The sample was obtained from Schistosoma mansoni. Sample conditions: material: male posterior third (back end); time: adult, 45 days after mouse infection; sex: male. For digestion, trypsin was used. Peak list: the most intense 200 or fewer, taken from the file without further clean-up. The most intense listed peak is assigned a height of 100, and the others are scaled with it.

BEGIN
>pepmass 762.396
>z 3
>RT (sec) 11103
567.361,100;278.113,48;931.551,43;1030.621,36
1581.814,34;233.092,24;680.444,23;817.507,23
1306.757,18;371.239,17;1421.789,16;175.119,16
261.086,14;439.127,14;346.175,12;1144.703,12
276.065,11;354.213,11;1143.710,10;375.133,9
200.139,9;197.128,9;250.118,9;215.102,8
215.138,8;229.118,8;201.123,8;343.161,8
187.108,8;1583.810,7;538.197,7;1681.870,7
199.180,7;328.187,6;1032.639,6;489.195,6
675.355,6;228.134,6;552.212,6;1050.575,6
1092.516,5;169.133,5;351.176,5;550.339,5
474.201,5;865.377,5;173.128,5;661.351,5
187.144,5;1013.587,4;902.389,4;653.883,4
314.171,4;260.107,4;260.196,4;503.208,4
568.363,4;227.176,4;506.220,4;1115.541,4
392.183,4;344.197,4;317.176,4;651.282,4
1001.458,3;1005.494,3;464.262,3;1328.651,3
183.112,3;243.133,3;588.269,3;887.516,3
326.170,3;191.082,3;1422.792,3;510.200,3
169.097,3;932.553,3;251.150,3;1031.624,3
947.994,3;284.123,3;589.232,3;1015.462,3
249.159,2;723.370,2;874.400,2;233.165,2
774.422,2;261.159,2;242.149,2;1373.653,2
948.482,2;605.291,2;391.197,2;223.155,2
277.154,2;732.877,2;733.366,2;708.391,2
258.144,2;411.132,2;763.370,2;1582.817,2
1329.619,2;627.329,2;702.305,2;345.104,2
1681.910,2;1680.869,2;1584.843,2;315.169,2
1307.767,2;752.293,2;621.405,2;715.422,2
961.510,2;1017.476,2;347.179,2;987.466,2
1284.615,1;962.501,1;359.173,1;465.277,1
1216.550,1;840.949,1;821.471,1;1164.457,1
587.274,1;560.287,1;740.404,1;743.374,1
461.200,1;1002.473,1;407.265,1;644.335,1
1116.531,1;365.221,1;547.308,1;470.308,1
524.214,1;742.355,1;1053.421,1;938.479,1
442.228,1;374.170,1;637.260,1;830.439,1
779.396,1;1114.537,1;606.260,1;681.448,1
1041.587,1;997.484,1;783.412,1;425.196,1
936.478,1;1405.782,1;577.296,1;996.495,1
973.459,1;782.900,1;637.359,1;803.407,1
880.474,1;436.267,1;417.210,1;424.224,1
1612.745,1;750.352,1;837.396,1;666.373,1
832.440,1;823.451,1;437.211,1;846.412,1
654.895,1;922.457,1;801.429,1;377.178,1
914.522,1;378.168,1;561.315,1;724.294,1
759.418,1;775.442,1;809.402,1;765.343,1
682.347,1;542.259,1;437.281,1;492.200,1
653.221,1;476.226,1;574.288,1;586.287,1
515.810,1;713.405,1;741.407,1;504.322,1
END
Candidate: YNIDVVC[Carbamidomethyl]DYIVNHIPVPVR, almost certain
Formula: C104H161N27O29S; Cleavages seen: 16 of 18; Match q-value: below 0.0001; Source protein: protein-synthesizing GTPase (A0A3Q0KJF0); Protein's organism: Schistosoma mansoni; Order taken from the database: Y1-N2, P17-V18
Peak labels: 175.119 (y1), 371.239 (y3), 470.308 (y4), 567.361 (y5), 680.444 (y6), 817.507 (y7), 931.551 (y8), 1030.621 (y9), 515.810 (y9²⁺), 1143.710 (y10), 1306.757 (y11), 653.883 (y11²⁺), 1421.789 (y12), 1581.814 (y13), 1680.869 (y14), 840.949 (y14²⁺), 947.994 (y16²⁺), 278.113 (b2), 391.197 (b3), 506.220 (b4), 605.291 (b5), 354.213 (y3-NH3), 550.339 (y5-NH3), 914.522 (y8-NH3), 1013.587 (y9-NH3), 782.900 (y13-NH3²⁺), 832.440 (y14-NH3²⁺), 260.107 (b2-H2O), 261.086 (b2-NH3), 374.170 (b3-NH3), 489.195 (b4-NH3), 587.274 (b5-H2O), 588.269 (b5-NH3), 997.484 (b17-H2O²⁺), 250.118 (a2), 577.296 (a5), 169.133 (int PV-CO), 187.108 (int DV-CO), 197.128 (int PV), 200.139 (int NI-CO), 201.123 (int ID-CO), 215.102 (int DV), 223.155 (int HI-CO), 228.134 (int NI), 229.118 (int ID), 249.159 (int YI-CO), 251.150 (int HI), 276.065 (int C[Carbamidomethyl]D), 277.154 (int YI), 314.171 (int DVV), 328.187 (int IDV), 343.161 (int NID), 351.176 (int VNH), 359.173 (int VVC[Carbamidomethyl]), 375.133 (int VC[Carbamidomethyl]D), 392.183 (int DYI), 407.265 (int IPVP), 439.127 (int C[Carbamidomethyl]DY), 442.228 (int NIDV), 464.262 (int IVNH), 474.201 (int DVVC[Carbamidomethyl]), 538.197 (int VC[Carbamidomethyl]DY), 552.212 (int C[Carbamidomethyl]DYI), 568.363 (y5 isotope), 681.448 (y6 isotope), 932.553 (y8 isotope), 1031.624 (y9 isotope), 1307.767 (y11 isotope), 1422.792 (y12 isotope), 1582.817 (y13 isotope)